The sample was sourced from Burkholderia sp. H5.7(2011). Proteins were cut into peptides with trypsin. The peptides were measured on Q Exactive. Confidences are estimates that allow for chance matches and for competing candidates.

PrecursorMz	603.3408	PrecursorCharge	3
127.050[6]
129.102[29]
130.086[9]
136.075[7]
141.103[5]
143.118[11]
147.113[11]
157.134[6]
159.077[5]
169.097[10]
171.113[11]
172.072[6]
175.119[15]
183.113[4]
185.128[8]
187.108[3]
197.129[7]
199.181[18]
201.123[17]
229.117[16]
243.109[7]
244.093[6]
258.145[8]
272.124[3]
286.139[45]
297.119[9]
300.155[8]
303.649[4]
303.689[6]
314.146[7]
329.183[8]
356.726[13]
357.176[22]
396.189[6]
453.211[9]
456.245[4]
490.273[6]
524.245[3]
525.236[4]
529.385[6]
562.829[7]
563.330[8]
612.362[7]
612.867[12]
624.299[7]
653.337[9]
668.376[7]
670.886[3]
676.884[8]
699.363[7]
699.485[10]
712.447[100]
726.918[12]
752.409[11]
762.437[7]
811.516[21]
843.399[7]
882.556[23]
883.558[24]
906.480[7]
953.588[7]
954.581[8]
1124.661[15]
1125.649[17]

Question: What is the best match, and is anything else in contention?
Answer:
1) GDLAVEVGNAAVPALQKR (confident)

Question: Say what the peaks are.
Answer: 175.119 = y(1)+; 712.447 = y(6)+; 356.726 = y(6)++; 811.516 = y(7)+; 882.556 = y(8)+; 953.588 = y(9)+; 1124.661 = y(11)+; 562.829 = y(11)++; 612.362 = y(12)++; 676.884 = y(13)++; 286.139 = b(3)+; 357.176 = b(4)+; 456.245 = b(5)+; 668.376 = y(13)-NH3++; 258.145 = a(3)+; 329.183 = a(4)+; 141.103 = int. PA-CO; 143.118 = int. AV-CO; 157.134 = int. LA-CO; 169.097 = int. PA; 171.113 = int. AV; 172.072 = int. GN; 185.128 = int. LA; 197.129 = int. VP; 201.123 = int. DL-CO; 229.117 = int. DL; 243.109 = int. GNA; 300.155 = int. DLA; 314.146 = int. GNAA; 563.330 = y(11)++ iso1; 883.558 = y(8)+ iso1